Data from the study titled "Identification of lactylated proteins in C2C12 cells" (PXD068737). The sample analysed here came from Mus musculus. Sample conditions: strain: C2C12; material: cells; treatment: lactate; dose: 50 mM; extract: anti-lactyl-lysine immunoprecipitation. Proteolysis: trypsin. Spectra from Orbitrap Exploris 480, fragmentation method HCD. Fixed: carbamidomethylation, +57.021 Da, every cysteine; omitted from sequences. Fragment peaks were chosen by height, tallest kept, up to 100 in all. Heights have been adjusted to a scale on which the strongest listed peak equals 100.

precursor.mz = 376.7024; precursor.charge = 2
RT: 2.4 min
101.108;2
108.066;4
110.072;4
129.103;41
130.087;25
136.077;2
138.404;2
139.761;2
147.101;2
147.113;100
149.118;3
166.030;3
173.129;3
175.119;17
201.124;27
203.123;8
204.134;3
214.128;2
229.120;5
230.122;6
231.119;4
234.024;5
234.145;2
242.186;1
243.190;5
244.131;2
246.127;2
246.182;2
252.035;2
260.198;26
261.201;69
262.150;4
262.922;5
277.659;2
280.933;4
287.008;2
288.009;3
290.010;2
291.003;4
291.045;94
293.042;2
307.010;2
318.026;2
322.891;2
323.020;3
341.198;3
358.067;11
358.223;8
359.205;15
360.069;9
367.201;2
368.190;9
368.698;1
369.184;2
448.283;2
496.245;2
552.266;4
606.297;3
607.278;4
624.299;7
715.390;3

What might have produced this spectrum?
KAGEYGK
Conf.: confident

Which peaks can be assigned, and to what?
101.108 = a1 | 129.103 = y1-H2O | 130.087 = y1-NH3 | 136.077 = imm. Y | 147.113 = y1 | 204.134 = y2 | 367.201 = y3 | 368.190 = precursor-NH3(2+) | 369.184 = b4-NH3 | 496.245 = y4 | 606.297 = b6 | 607.278 = y6-NH3 | 624.299 = y6